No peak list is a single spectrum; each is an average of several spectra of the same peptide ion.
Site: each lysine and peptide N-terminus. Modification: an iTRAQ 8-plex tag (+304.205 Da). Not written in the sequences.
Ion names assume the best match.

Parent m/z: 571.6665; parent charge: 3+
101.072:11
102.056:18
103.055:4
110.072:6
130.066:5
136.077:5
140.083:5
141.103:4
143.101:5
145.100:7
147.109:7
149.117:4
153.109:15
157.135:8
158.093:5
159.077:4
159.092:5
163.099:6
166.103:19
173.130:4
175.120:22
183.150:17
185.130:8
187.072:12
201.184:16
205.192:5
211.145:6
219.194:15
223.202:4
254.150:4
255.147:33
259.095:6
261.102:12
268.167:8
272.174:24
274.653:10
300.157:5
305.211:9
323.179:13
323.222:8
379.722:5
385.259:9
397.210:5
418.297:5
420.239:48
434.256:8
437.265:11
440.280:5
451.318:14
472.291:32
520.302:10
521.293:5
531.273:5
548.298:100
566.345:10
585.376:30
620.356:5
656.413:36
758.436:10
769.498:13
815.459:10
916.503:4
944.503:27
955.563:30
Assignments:
175.120	y1
272.174	y2
385.259	y3
472.291	y4
585.376	y5
656.413	y6
769.498	y7
955.563	y9
420.239	b1
548.298	b2
758.436	b4
815.459	b5
944.503	b6
158.093	y1-NH3
255.147	y2-NH3
531.273	b2-NH3
520.302	a2
916.503	a6
157.135	int(LA-CO)
159.077	int(GE-CO)
183.150	int(PL-CO)
185.130	int(LA)
187.072	int(GE)
211.145	int(PL)
268.167	int(PLG)
300.157	int(LGE)
397.210	int(PLGE)
101.072	imm. Q
102.056	imm. E
305.211	tag ion
Best hit: DQPLGELALSIPR (99%)
Modified residues: only the fixed ones
Molecular formula: C69[13C]7H129N20[15N]O23
Cleavages seen: 11 of 12
From protein: Iron-sulfur cluster repair protein YtfE (ytfE, P69506)
Organism: Escherichia coli
Order taken from the database: P3-L4

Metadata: organism=Escherichia coli. Fragmented by HCD.